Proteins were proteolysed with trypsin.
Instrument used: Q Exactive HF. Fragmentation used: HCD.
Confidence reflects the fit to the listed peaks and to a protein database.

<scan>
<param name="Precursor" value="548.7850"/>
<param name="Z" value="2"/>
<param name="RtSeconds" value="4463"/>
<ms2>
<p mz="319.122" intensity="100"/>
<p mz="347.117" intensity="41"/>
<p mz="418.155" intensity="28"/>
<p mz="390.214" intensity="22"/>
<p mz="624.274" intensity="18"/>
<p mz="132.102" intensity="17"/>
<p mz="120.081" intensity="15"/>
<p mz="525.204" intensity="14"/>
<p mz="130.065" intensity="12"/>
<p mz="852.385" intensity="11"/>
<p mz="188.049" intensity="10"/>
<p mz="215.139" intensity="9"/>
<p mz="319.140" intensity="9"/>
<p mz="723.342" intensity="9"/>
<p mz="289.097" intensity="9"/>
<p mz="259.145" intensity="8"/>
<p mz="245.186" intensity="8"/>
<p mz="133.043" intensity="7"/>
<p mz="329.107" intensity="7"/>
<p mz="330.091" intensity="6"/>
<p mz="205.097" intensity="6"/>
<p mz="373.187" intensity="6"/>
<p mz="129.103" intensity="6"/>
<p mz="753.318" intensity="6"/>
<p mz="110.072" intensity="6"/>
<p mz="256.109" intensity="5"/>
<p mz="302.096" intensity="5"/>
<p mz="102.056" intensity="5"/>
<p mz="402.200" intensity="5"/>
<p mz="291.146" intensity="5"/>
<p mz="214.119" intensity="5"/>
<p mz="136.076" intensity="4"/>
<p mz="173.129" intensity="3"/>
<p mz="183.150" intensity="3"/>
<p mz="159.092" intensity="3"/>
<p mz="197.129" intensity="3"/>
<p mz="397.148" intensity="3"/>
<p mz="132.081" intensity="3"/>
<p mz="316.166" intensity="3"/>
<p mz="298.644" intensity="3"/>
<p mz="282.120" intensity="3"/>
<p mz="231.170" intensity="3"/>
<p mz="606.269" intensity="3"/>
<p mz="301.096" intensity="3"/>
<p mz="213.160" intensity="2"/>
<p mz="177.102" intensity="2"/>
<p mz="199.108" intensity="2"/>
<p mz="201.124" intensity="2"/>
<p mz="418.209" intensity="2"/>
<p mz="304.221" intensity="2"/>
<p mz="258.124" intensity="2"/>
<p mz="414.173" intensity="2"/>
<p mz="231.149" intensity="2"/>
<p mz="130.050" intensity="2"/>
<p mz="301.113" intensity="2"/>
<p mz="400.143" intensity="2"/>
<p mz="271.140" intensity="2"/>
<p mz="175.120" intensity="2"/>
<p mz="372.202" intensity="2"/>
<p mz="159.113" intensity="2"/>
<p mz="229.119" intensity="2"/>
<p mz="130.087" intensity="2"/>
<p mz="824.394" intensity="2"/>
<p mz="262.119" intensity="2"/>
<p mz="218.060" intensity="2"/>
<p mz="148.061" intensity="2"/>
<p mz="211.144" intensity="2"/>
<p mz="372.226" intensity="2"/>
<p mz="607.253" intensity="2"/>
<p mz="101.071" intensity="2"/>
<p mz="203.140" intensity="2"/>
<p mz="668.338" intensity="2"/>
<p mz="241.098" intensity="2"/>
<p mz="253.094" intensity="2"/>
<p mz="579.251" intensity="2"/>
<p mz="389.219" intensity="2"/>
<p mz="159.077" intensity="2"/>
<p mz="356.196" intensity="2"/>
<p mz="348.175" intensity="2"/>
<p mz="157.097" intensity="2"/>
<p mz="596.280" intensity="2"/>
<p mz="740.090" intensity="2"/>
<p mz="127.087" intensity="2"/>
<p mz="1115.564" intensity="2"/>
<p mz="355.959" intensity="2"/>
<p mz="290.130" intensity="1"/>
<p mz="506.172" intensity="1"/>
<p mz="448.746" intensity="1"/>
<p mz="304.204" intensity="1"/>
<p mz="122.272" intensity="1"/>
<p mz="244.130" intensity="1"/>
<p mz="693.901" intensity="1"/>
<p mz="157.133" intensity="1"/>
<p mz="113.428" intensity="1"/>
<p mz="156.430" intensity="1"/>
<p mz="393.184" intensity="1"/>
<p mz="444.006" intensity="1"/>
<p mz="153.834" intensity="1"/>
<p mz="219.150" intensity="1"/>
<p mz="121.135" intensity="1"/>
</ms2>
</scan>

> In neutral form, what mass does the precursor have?
1095.555 Da, where the mass equals 2 times (m/z − 1.00728).

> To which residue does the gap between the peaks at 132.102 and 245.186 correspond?
A residue mass of 113.084, that of leucine or isoleucine (L/I), matches the observed gap of 113.084.

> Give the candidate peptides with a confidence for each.
SGHDQVVELL, high

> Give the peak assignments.
624.27	b6+
132.10	y1+
525.20	b5+
852.39	b8+
723.34	b7+
245.19	y2+
110.07	immonium H
102.06	immonium E
397.15	b4+
282.12	b3+
606.27	b6-H2O+
824.39	a8+
607.25	b6-NH3+
101.07	immonium Q
596.28	a6+

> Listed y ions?
y1 and y2.

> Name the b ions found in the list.
b3, b4, b5, b6, b7 and b8.

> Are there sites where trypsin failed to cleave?
No missed sites.

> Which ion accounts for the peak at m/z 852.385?
m/z 852.385 = b8+; the first 8 residues (SGHDQVVE), charge 1+.